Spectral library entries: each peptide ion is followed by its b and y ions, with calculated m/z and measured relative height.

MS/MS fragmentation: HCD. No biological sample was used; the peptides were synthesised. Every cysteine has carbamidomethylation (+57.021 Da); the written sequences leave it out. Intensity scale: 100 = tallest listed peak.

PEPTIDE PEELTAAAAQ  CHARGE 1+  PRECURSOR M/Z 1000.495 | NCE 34
147.076 5 = y1
218.114 5 = y2
227.103 43 = b2
289.151 2 = y3
356.145 100 = b3
360.188 1 = y4
431.225 1 = y5
469.229 32 = b4
532.273 1 = y6
570.277 8 = b5
641.314 10 = b6
712.351 8 = b7
783.388 3 = b8
854.425 1 = b9

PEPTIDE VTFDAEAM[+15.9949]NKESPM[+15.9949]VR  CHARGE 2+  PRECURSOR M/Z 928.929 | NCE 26
175.119 29 = y1
463.219 8 = b4
518.276 48 = y4
597.784 10 = y10(2+)
605.308 78 = y5
662.305 12 = y11(2+)
663.298 13 = b6
697.824 100 = y12(2+)
734.336 60 = b7
734.350 60 = y6
755.337 13 = y13(2+)
828.871 38 = y14(2+)
862.445 11 = y7
879.395 11 = y15(2+)
976.488 33 = y8
1123.509 15 = b10
1123.523 15 = y9
1194.561 39 = y10
1252.551 33 = b11
1339.583 13 = b12

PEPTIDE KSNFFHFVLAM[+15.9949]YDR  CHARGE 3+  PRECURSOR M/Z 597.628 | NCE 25
175.119 18 = y1
216.134 2 = b2
290.146 3 = y2
300.626 1 = y4(2+)
336.145 6 = y5(2+)
381.190 71 = b6(2+)
392.687 12 = y6(2+)
442.221 3 = y7(2+)
453.209 15 = y3
454.724 98 = b7(2+)
477.246 2 = b4
504.259 85 = b8(2+)
515.755 8 = y8(2+)
560.801 45 = b9(2+)
584.284 13 = y9(2+)
596.319 20 = b10(2+)
600.245 27 = y4
624.314 19 = b5
657.819 5 = y10(2+)
669.837 6 = b11(2+)
671.282 72 = y5
731.353 5 = y11(2+)
751.368 1 = b12(2+)
761.373 52 = b6
784.366 100 = y6
788.374 16 = y12(2+)
808.882 6 = b13(2+)
831.890 75 = y13(2+)
883.434 50 = y7
908.441 8 = b7
1007.510 6 = b8
1030.503 23 = y8
1120.594 2 = b9
1167.562 3 = y9
1191.631 1 = b10

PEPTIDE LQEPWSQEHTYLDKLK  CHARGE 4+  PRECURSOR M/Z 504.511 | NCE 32
147.113 51 = y1
242.150 60 = b2
260.197 28 = y2
294.176 53 = y7(3+)
371.193 27 = b3
388.292 18 = y3
440.761 4 = y7(2+)
503.319 11 = y4
509.290 10 = y8(2+)
548.951 27 = y13(3+)
573.811 12 = y9(2+)
616.403 13 = y5
637.841 5 = y10(2+)
681.357 100 = y11(2+)
779.466 17 = y6
822.923 15 = y13(2+)
869.415 3 = b7
880.514 19 = y7
1017.573 9 = y8
1146.615 5 = y9

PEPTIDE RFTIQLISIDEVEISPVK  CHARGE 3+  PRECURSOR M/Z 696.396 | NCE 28
147.113 14 = y1
246.181 2 = y2
323.687 21 = b5(2+)
343.234 36 = y3
380.229 21 = b6(2+)
430.266 52 = y4
436.771 11 = b7(2+)
480.287 20 = b8(2+)
518.309 17 = b4
543.350 18 = y5
594.343 5 = b10(2+)
646.367 62 = b5
658.864 6 = b11(2+)
672.393 45 = y6
759.451 100 = b6
771.461 33 = y7
872.535 51 = b7
900.504 26 = y8
1015.531 74 = y9
1072.651 9 = b9
1128.615 19 = y10
1187.678 5 = b10
1215.647 57 = y11
1316.721 8 = b11

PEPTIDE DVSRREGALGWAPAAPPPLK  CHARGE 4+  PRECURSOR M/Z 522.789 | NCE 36
147.113 10 = y1
215.103 1 = b2
227.655 1 = y4(2+)
260.197 3 = y2
276.181 16 = y5(2+)
311.700 2 = y6(2+)
357.250 9 = y3
372.193 1 = b6(2+)
395.745 38 = y8(2+)
409.879 2 = b11(3+)
431.263 1 = y9(2+)
433.558 1 = b12(3+)
436.223 2 = b8(2+)
454.302 33 = y4
458.236 1 = b4
465.909 1 = b13(3+)
492.765 3 = b9(2+)
513.267 1 = b15(3+)
521.275 23 = b10(2+)
551.355 61 = y5
614.315 46 = b11(2+)
622.392 18 = y6
649.834 100 = b12(2+)
693.429 11 = y7
698.360 3 = b13(2+)
733.879 22 = b14(2+)
769.397 5 = b15(2+)
790.482 11 = y8
1041.544 1 = b10

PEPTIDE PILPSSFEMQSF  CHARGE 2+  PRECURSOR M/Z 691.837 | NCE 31
166.086 73 = y1
211.144 75 = b2
253.118 100 = y2
324.228 41 = b3
381.177 8 = y3
508.313 4 = b5
512.217 8 = y4
595.345 17 = b6
742.413 22 = b7
871.456 90 = b8
1002.496 17 = b9
1059.445 7 = y9
1130.555 9 = b10

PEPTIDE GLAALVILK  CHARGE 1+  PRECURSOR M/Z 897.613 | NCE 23
147.113 1 = y1
242.150 1 = b3
260.197 1 = y2
313.187 6 = b4
373.281 25 = y3
426.271 22 = b5
472.349 14 = y4
525.340 81 = b6
585.433 5 = y5
638.424 100 = b7
656.471 5 = y6
727.508 2 = y7
751.508 53 = b8

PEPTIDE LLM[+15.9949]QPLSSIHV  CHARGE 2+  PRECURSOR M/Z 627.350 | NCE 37
118.086 1 = y1
227.175 30 = b2
255.145 100 = y2
368.229 8 = y3
374.211 16 = b3
376.719 4 = y7(2+)
455.261 9 = y4
502.269 2 = b4
514.266 1 = y9(2+)
542.293 21 = y5
599.322 2 = b5
655.377 8 = y6
752.430 54 = y7
880.489 1 = y8
1027.524 3 = y9

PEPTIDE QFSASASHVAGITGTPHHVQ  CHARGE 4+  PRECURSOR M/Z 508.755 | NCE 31
147.076 34 = y1
246.145 12 = y2
276.134 10 = b2
309.161 67 = y5(2+)
359.685 6 = y6(2+)
383.204 28 = y3
388.196 4 = y7(2+)
408.685 2 = b8(2+)
438.720 19 = y8(2+)
451.906 5 = y13(3+)
458.220 2 = b9(2+)
480.916 3 = y14(3+)
504.595 6 = y15(3+)
520.263 21 = y4
522.249 8 = b11(2+)
523.773 6 = y10(2+)
533.606 20 = y16(3+)
557.285 7 = y17(3+)
559.291 12 = y11(2+)
586.296 10 = y18(3+)
592.273 2 = b6
608.825 6 = y12(2+)
617.315 100 = y5
629.315 6 = b13(2+)
629.315 6 = b19(3+)
635.318 2 = y19(3+)
677.355 9 = y13(2+)
718.363 9 = y6
720.871 4 = y14(2+)
756.389 7 = y15(2+)
756.876 4 = b16(2+)
775.385 26 = y7
799.905 6 = y16(2+)
835.424 3 = y17(2+)
876.432 22 = y8
915.432 2 = b9
952.474 2 = y19(2+)
989.516 2 = y9
1046.538 4 = y10
1117.575 3 = y11
1216.643 1 = y12

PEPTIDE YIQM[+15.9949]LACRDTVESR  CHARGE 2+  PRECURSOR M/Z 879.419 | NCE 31
175.119 16 = y1
262.151 100 = y2
277.155 6 = b2
405.213 13 = b3
552.249 6 = b4
591.310 48 = y5
603.798 5 = y10(2+)
706.337 9 = y6
862.438 6 = y7
1167.529 25 = b9
1496.687 28 = b12

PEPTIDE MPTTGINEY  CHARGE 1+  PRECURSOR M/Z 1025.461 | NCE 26
229.101 9 = b2
311.124 3 = y2
330.148 11 = b3
425.167 16 = y3
431.196 24 = b4
488.217 41 = b5
538.251 4 = y4
595.272 5 = y5
601.301 100 = b6
696.320 40 = y6
715.344 54 = b7
797.368 14 = y7
844.387 77 = b8
894.420 46 = y8

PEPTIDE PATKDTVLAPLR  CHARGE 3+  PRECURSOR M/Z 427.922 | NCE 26
169.097 9 = b2
175.119 10 = y1
193.132 24 = y3(2+)
228.650 7 = y4(2+)
257.137 3 = b5(2+)
270.145 3 = b3
285.192 8 = y5(2+)
288.203 3 = y2
307.661 9 = b6(2+)
357.195 18 = b7(2+)
385.250 98 = y7(2+)
385.256 98 = y3
398.240 5 = b4
413.737 13 = b8(2+)
449.256 7 = b9(2+)
456.293 94 = y4
506.811 4 = y9(2+)
513.267 9 = b5
557.335 9 = y10(2+)
569.377 100 = y5
592.854 18 = y11(2+)
614.314 9 = b6
668.445 4 = y6
713.383 21 = b7
769.493 2 = y7
826.467 4 = b8
884.520 3 = y8
897.504 2 = b9